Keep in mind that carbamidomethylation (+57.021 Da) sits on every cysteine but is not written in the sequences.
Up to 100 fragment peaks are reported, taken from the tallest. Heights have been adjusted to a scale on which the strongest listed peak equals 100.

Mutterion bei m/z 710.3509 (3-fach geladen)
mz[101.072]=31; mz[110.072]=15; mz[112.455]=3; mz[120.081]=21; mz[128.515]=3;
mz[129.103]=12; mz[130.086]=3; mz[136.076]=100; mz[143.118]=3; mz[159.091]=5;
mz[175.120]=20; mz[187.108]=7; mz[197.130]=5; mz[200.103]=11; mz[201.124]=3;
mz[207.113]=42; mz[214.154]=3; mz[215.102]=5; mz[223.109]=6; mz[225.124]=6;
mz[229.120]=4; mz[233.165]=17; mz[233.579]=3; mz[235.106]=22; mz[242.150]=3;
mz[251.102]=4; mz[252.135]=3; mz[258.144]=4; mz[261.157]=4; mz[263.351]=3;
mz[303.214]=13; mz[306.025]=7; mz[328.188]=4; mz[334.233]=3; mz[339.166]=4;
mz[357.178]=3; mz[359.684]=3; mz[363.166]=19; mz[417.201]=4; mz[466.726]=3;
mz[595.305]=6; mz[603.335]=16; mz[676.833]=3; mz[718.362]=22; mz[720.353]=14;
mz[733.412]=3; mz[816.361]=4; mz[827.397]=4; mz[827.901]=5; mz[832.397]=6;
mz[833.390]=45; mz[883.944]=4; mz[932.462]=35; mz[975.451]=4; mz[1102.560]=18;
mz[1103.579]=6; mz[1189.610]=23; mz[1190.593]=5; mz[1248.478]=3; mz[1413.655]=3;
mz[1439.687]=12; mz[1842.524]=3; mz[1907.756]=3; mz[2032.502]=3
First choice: YAQLDVSYSGLVN(+0.98)DNWKR, probability 99%
Precursor error: +3.9 ppm
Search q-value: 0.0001
Protein's organism: Homo sapiens
Fragment matches: 101.072 immonium Q, 136.076 immonium Y, 159.091 immonium W, 175.120 y_1, 187.108 int. VS, 200.103 int. AQ, 201.124 int. LD-CO, 207.113 a_2, 214.154 int. QL-CO, 215.102 int. DV, 223.109 int. SY-CO, 229.120 int. LD, 235.106 b_2, 242.150 int. QL, 251.102 int. SY, 258.144 int. SGL, 303.214 y_2, 328.188 int. LDV, 357.178 int. QLD, 359.684 y_5 2+, 363.166 b_3, 417.201 y_6 2+, 466.726 y_7 2+, 595.305 y_10 2+, 603.335 y_4, 676.833 y_11 2+, 718.362 y_5, 720.353 y_12 2+, 816.361 y_6-NH3, 827.397 y_14 2+, 827.901 y_14 2+ iso1, 833.390 y_6, 883.944 y_15 2+, 932.462 y_7, 1102.560 y_9, 1189.610 y_10, 1439.687 y_12

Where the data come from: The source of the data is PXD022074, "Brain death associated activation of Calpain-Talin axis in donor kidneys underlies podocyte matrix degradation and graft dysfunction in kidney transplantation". The biological source of the sample is Homo sapiens. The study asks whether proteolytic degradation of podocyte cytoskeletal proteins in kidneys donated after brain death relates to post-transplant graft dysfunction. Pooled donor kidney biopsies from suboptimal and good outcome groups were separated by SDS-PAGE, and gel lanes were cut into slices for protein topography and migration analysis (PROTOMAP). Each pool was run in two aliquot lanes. Sample details: run type: fraction series; material: kidney cortex biopsy, pooled; fraction: gel slice 16. The digesting enzyme was trypsin. Which instrument? Q Exactive HF.